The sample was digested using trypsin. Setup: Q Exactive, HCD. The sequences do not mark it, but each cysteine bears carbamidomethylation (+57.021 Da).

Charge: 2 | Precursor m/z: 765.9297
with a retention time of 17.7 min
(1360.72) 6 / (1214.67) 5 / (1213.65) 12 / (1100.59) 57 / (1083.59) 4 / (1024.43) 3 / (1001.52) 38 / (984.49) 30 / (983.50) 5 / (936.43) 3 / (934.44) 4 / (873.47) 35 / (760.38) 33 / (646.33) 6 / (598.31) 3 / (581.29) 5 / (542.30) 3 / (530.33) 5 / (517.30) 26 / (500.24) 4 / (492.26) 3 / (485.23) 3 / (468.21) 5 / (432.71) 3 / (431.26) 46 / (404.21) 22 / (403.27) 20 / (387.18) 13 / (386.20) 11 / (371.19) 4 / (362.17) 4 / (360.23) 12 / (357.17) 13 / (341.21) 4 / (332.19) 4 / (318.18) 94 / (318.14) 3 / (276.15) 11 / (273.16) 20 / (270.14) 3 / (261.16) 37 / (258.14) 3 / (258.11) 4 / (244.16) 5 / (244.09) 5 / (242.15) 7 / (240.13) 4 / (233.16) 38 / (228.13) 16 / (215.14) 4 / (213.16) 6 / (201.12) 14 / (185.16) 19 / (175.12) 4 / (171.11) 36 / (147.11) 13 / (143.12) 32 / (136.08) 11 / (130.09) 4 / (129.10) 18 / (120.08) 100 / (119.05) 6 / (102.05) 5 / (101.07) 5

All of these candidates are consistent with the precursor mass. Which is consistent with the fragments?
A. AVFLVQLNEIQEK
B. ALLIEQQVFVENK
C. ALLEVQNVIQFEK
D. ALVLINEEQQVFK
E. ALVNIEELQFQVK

Answer: A
Number of matched b and y ions: 14 for A, 2 for B, 2 for C, 1 for D and 1 for E.

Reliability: 0.99
Assignments: 147.11 [y1 +K], 276.15 [y2 +E], 404.21 [y3 +Q], 517.30 [y4 +I], 646.33 [y5 +E], 760.38 [y6 +N], 873.47 [y7 +L], 1001.52 [y8 +Q], 1100.59 [y9 +V], 1360.72 [y11 +FL], 171.11 [b2 +AV], 318.18 [b3 +F], 431.26 [b4 +L], 530.33 [b5 +V], 129.10 [y1-H2O], 130.09 [y1-NH3], 258.14 [y2-H2O], 386.20 [y3-H2O], 387.18 [y3-NH3], 983.50 [y8-H2O], 984.49 [y8-NH3], 492.26 [y8-H2O++], 143.12 [a2], 403.27 [a4], 185.16 [internal-LV-CO], 213.16 [internal-LV], 228.13 [internal-VQ], 233.16 [internal-FL-CO], 242.15 [internal-QL], 244.09 [internal-NE], 258.11 [internal-QE], 261.16 [internal-FL], 341.21 [internal-LVQ], 357.17 [internal-LNE], 360.23 [internal-VFL], 371.19 [internal-EIQ], 485.23 [internal-QLNE], 101.07 [immonium Q], 102.05 [immonium E], 120.08 [immonium F]